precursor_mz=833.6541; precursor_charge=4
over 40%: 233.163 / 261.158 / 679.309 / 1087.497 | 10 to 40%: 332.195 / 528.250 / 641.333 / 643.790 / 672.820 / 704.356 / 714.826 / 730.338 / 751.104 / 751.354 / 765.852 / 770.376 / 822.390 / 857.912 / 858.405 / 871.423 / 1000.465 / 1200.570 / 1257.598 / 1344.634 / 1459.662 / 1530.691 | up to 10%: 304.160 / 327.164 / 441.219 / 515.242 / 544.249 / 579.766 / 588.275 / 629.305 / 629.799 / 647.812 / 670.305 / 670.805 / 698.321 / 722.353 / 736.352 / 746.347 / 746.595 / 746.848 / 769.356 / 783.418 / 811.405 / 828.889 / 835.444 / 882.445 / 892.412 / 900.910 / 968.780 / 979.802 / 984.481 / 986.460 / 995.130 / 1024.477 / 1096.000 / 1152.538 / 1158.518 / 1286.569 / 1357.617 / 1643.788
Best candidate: FLAPGTAYAHIAM[Oxidation]EQAIADSGLSETELSHER (prob. 50%); FLAPGTAYAHIAM[Oxidation]EQAIADSGLSETEISHER (prob. 50%)
These differ only by I and L, which have the same mass.
Neutral mass: 3330.587 Da
Peak annotations (top candidate): 304.160 -> y2 | 441.219 -> y3 | 528.250 -> y4 | 641.333 -> y5 | 770.376 -> y6 | 871.423 -> y7 | 1000.465 -> y8 | 1087.497 -> y9 | 544.249 -> y9²⁺ | 1200.570 -> y10 | 1257.598 -> y11 | 629.305 -> y11²⁺ | 1344.634 -> y12 | 672.820 -> y12²⁺ | 1459.662 -> y13 | 730.338 -> y13²⁺ | 1530.691 -> y14 | 765.852 -> y14²⁺ | 1643.788 -> y15 | 822.390 -> y15²⁺ | 857.912 -> y16²⁺ | 986.460 -> y18²⁺ | 1024.477 -> y29³⁺ | 261.158 -> b2 | 332.195 -> b3 | 736.352 -> b14-H2O²⁺ | 233.163 -> a2 | 327.164 -> internal APGT

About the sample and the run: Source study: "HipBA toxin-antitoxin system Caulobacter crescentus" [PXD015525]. Sample origin: Caulobacter vibrioides NA1000. The study examines three hipBA toxin-antitoxin modules in Caulobacter crescentus and their role in antibiotic persistence and phosphorylation of aminoacyl-tRNA synthetases. These runs are an initial phosphoproteome of unstressed wild-type NA1000 in exponential growth, analysed as strong cation exchange fractions enriched for phosphopeptides. Recorded for this sample: strain: NA1000; material: cells; genotype: wild type; time: exponential phase; medium: PYE; extract: SCX fraction, IMAC phosphopeptide enrichment. Proteolysis: trypsin. Which instrument and fragmentation? Q Exactive and HCD.